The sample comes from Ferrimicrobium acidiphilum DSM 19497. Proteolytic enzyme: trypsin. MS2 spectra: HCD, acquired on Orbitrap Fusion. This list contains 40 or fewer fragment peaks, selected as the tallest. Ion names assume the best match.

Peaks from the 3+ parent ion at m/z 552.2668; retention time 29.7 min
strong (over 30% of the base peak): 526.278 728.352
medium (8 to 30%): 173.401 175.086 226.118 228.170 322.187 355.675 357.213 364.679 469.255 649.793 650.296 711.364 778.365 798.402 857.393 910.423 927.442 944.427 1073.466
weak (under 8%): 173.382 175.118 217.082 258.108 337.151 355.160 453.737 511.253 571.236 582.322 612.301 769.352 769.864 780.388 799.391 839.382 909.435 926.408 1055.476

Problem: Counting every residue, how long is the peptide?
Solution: It has 13 residues.

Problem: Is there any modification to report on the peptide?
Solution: Yes, as follows: oxidation on W9.

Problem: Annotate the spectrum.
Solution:
175.118  y1 +R
322.187  y2 +F
469.255  y3 +F
526.278  y4 +G
728.352  y5 +W(ox)
364.679  y5^2
857.393  y6 +E
944.427  y7 +S
1073.466  y8 +E
649.793  y10^2 +PQ
778.365  y12^2 +KE
228.170  b2 +VK
357.213  b3 +E
582.322  b5 +PQ
711.364  b6 +E
798.402  b7 +S
927.442  b8 +E
839.382  y6-H2O
926.408  y7-H2O
769.352  y12-H2O^2
780.388  b7-H2O
909.435  b8-H2O
910.423  b8-NH3
217.082  ES internal
226.118  PQ internal
258.108  QE internal
337.151  EPQ-H2O internal
355.160  EPQ internal
571.236  PQESE internal
650.296  y10^2+i

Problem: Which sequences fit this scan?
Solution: VKEPQESEW(ox)GFFR
Confidence: very likely, 90%

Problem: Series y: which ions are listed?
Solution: y1, y2, y3, y4, y5, y6, y7, y8, y10 and y12.

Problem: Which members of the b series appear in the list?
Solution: b2, b3, b5, b6, b7 and b8.

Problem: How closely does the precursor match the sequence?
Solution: Error in ppm: -0.1 (calculated m/z 552.2669).

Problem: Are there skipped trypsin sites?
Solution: The enzyme failed to cut after K2, giving a count of 1.